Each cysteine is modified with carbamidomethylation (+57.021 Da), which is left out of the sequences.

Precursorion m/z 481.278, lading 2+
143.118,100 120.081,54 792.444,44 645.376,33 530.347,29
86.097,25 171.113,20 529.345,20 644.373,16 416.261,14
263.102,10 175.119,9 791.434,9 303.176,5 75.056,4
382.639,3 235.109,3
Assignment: GIFDLLQR [0.99]
Mods: none; Theoretical neutral mass: 960.5393 Da; Intensity explained: 71%; Bond coverage: 6 of 7; Source protein: Pup--protein ligase (pafA, A0A9R0NZE2); Location: 365-372; Protein's organism: Amycolatopsis mediterranei; Neutral mass: 960.541 Da; Residues the ladder does not order: G1-I2
Annotation:
m/z 86.097: Imm-L/I
m/z 120.081: Imm-F
m/z 143.118: a(2)
m/z 171.113: b(2)
m/z 175.119: y(1)
m/z 235.109: int FD-CO
m/z 263.102: int FD
m/z 303.176: y(2)
m/z 416.261: y(3)
m/z 529.345: y(4)
m/z 644.373: y(5)
m/z 791.434: y(6)

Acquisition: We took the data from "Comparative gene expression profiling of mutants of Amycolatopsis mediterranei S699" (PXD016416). The origin of the sample is Amycolatopsis mediterranei S699. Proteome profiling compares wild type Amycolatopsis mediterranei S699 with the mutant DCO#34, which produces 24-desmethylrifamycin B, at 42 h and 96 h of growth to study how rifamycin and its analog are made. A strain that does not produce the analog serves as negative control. Cells lysed in SDS/DTT buffer with heat-freeze cycles and bead beating, acetone/TCA precipitation, trypsin digestion (in-solution or in-gel), nanoLC C18 reversed-phase with data-dependent MS/MS on an Orbitrap. Sample conditions: material: cells. Protease for the digest: trypsin. Mass spectrometer used: Q Exactive.